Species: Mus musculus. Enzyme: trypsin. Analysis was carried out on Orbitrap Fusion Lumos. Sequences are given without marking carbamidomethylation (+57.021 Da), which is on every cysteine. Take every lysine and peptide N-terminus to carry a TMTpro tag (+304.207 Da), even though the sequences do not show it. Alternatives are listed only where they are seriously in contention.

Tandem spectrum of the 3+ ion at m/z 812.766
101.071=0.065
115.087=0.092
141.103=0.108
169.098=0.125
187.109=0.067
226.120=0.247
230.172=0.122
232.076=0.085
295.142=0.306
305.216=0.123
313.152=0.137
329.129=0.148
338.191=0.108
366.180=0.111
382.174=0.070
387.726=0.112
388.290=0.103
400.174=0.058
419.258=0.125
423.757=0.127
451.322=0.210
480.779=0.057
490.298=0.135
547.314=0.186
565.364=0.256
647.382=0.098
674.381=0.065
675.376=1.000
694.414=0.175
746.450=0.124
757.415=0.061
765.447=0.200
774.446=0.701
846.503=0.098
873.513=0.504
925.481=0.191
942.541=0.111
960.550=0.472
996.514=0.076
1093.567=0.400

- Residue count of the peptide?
  A total of 18 residues.

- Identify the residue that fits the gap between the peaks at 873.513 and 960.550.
  The observed gap, 87.037, agrees with the residue mass of serine (S), 87.032.

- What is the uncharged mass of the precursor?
  Multiplying (m/z − 1.00728) by 3 gives a neutral mass of 2435.276 Da.

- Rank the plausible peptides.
  NAGQVVSPQSAPACAENK (prob. 0.99)

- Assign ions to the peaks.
  101.071 = imm. Q | 141.103 = int. AP-CO | 169.098 = int. AP | 187.109 = int. VS | 226.120 = int. PQ | 232.076 = int. AC | 295.142 = int. SPQ-H2O | 305.216 = whole tag | 313.152 = int. SPQ | 329.129 = int. PAC | 419.258 = b1+ | 451.322 = y1+ | 490.298 = b2+ | 547.314 = b3+ | 565.364 = y2+ | 647.382 = a4+ | 675.376 = b4+ | 694.414 = y3+ | 746.450 = a5+ | 757.415 = b5-NH3+ | 765.447 = y4+ | 774.446 = b5+ | 873.513 = b6+ | 925.481 = y5+ | 942.541 = b7-H2O+ | 960.550 = b7+ | 996.514 = y6+ | 1093.567 = y7+